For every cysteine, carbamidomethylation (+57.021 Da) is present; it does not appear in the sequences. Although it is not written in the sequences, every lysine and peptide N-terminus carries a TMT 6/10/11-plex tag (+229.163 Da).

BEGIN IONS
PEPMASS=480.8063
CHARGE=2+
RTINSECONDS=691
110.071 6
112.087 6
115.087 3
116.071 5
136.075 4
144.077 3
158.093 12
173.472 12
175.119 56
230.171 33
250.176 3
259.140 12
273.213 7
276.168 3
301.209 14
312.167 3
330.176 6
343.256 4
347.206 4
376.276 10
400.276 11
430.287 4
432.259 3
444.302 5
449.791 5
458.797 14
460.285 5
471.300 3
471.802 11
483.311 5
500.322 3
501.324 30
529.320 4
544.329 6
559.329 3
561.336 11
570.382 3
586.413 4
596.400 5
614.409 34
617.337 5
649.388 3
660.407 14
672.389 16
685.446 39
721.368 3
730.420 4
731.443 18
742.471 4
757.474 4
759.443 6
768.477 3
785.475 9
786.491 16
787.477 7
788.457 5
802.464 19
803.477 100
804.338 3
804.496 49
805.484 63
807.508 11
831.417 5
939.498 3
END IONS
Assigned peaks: 175.119 (y1); 276.168 (y2); 347.206 (y3); 460.285 (y4); 561.336 (y5); 660.407 (y6); 301.209 (b1); 400.276 (b2); 501.324 (b3); 614.409 (b4); 685.446 (b5); 786.491 (b6); 158.093 (y1-NH3); 259.140 (y2-NH3); 330.176 (y3-NH3); 483.311 (b3-H2O); 596.400 (b4-H2O); 768.477 (b6-H2O); 273.213 (a1); 586.413 (a4); 471.802 (p-H2O++); 112.087 (R-NH3 immonium); 230.171 (cleaved tag)
Sequence: AVTIATR - very high, 99%
PTMs: only the fixed ones; Chemical formula: C39[13C]4H78N11[15N]O12; From protein: Acyl-coenzyme A oxidase (CHLRE_16g689050v5, A0A2K3CU56); Location: 329-335; Protein's organism: Chlamydomonas reinhardtii; Order not shown by the fragments: none

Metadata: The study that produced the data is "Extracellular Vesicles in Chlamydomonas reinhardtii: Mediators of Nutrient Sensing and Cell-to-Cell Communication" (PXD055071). Sample species: Chlamydomonas reinhardtii. Experimental condition: material: extracellular vesicles from culture medium. enzyme=trypsin. Fragment spectra were generated by HCD and measured on Orbitrap Fusion.